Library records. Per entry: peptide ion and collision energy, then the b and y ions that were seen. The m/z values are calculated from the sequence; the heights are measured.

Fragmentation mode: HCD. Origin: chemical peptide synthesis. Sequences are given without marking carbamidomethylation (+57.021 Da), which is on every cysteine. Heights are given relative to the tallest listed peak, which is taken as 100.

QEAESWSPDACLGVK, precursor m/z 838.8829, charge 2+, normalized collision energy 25
147.113 9 y(1)
258.108 29 b(2)
329.146 6 b(3)
458.188 6 b(4)
647.354 7 y(6)
859.434 90 y(8)
946.466 100 y(9)
1132.546 39 y(10)
1219.578 43 y(11)
1348.620 17 y(12)
1419.657 23 y(13)

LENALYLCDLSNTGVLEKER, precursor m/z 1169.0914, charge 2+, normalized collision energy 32
175.119 13 y(1)
243.134 20 b(2)
304.162 13 y(2)
357.177 37 b(3)
428.214 73 b(4)
432.257 26 y(3)
541.298 33 b(5)
561.299 21 y(4)
674.383 29 y(5)
704.361 24 b(6)
760.872 7 y(13)++
773.452 5 y(6)
817.414 14 y(14)++
830.473 25 y(7)
898.946 28 y(15)++
931.521 22 y(8)
955.488 13 y(16)++
977.476 3 b(8)
991.007 10 y(17)++
1045.564 22 y(9)
1048.028 16 y(18)++
1092.503 8 b(9)
1112.549 9 y(19)++
1132.596 58 y(10)
1245.680 47 y(11)
1360.707 45 y(12)
1520.737 100 y(13)
1633.821 78 y(14)
1796.885 58 y(15)

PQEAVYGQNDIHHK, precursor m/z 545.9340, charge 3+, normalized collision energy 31
147.113 57 y(1)
226.119 100 b(2)
267.661 8 y(4)++
284.172 31 y(2)
355.161 36 b(3)
382.196 9 y(6)++
421.231 26 y(3)
426.198 43 b(4)
474.736 20 y(8)++
525.267 71 b(5)
556.268 32 y(9)++
641.320 29 y(11)++
649.342 17 y(5)
688.330 32 b(6)
705.842 33 y(12)++
745.345 27 b(13)++
745.352 27 b(7)
763.385 51 y(6)
873.410 11 b(8)
948.465 31 y(8)
1111.528 12 y(9)

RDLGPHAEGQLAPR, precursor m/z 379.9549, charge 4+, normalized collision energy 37
136.589 4 y(2)++
172.108 2 y(3)++
175.119 65 y(1)
221.624 1 b(4)++
270.150 2 b(5)++
272.135 13 b(2)
272.172 93 y(2)
338.680 100 b(6)++
343.209 40 y(3)
374.198 39 b(7)++
385.219 6 b(3)
438.720 31 b(8)++
442.241 57 b(4)
456.293 19 y(4)
467.230 29 b(9)++
531.260 10 b(10)++
539.294 29 b(5)
676.353 22 b(6)
747.390 5 b(7)
876.432 1 b(8)
933.454 5 b(9)
1061.512 1 b(10)